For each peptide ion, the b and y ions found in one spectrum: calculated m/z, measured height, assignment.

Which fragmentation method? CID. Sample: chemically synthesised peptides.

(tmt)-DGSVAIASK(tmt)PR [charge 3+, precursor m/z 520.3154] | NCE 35
175.119 (rel. int. 5.6) (y1+)
272.172 (rel. int. 14.8) (y2+)
315.218 (rel. int. 3.7) (y3++)
345.197 (rel. int. 14.8) (b1+)
358.734 (rel. int. 7.4) (y4++)
394.253 (rel. int. 13.0) (y5++)
402.219 (rel. int. 1.9) (b2+)
450.795 (rel. int. 14.8) (y6++)
486.314 (rel. int. 22.2) (y7++)
489.251 (rel. int. 14.8) (b3+)
535.848 (rel. int. 5.6) (y8++)
579.364 (rel. int. 5.6) (y9++)
588.319 (rel. int. 37.0) (b4+)
607.875 (rel. int. 75.9) (y10++)
629.430 (rel. int. 11.1) (y3+)
644.387 (rel. int. 100.0) (b9++)
659.356 (rel. int. 66.7) (b5+)
692.914 (rel. int. 22.2) (b10++)
716.462 (rel. int. 18.5) (y4+)
772.440 (rel. int. 14.8) (b6+)
787.499 (rel. int. 25.9) (y5+)
843.477 (rel. int. 5.6) (b7+)
900.583 (rel. int. 7.4) (y6+)
930.509 (rel. int. 3.7) (b8+)
971.620 (rel. int. 7.4) (y7+)

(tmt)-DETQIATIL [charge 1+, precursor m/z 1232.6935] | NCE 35
474.240 (rel. int. 7.7) (b2+)
575.287 (rel. int. 7.7) (b3+)
703.346 (rel. int. 41.0) (b4+)
816.430 (rel. int. 43.6) (b5+)
887.467 (rel. int. 41.0) (b6+)
888.504 (rel. int. 100.0) (y8+)
988.515 (rel. int. 30.8) (b7+)
1101.599 (rel. int. 17.9) (b8+)

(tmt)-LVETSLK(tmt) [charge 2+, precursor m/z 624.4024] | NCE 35
343.254 (rel. int. 76.0) (b1+)
376.276 (rel. int. 52.0) (y1+)
442.323 (rel. int. 56.0) (b2+)
489.360 (rel. int. 24.0) (y2+)
571.365 (rel. int. 69.0) (b3+)
576.392 (rel. int. 36.0) (y3+)
672.413 (rel. int. 19.0) (b4+)
677.440 (rel. int. 79.0) (y4+)
759.445 (rel. int. 19.0) (b5+)
806.482 (rel. int. 69.0) (y5+)
872.529 (rel. int. 16.0) (b6+)
905.551 (rel. int. 100.0) (y6+)

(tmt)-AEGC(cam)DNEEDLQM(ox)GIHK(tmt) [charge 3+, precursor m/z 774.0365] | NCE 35
257.171 (rel. int. 15.8) (y2++)
301.207 (rel. int. 5.3) (b1+)
342.224 (rel. int. 5.3) (y4++)
376.276 (rel. int. 42.1) (y1+)
415.741 (rel. int. 10.5) (y5++)
430.250 (rel. int. 10.5) (b2+)
487.271 (rel. int. 5.3) (b3+)
513.335 (rel. int. 100.0) (y2+)
536.313 (rel. int. 31.6) (y7++)
593.826 (rel. int. 10.5) (y8++)
626.419 (rel. int. 15.8) (y3+)
647.302 (rel. int. 10.5) (b4+)
658.348 (rel. int. 5.3) (y9++)
683.440 (rel. int. 47.4) (y4+)
762.329 (rel. int. 31.6) (b5+)
830.476 (rel. int. 15.8) (y5+)
876.372 (rel. int. 10.5) (b6+)
945.930 (rel. int. 10.5) (y14++)
958.534 (rel. int. 10.5) (y6+)
972.917 (rel. int. 31.6) (b15++)
1005.414 (rel. int. 15.8) (b7+)
1134.457 (rel. int. 15.8) (b8+)
1249.484 (rel. int. 52.6) (b9+)
1362.568 (rel. int. 21.1) (b10+)
1490.627 (rel. int. 15.8) (b11+)
1807.768 (rel. int. 5.3) (b14+)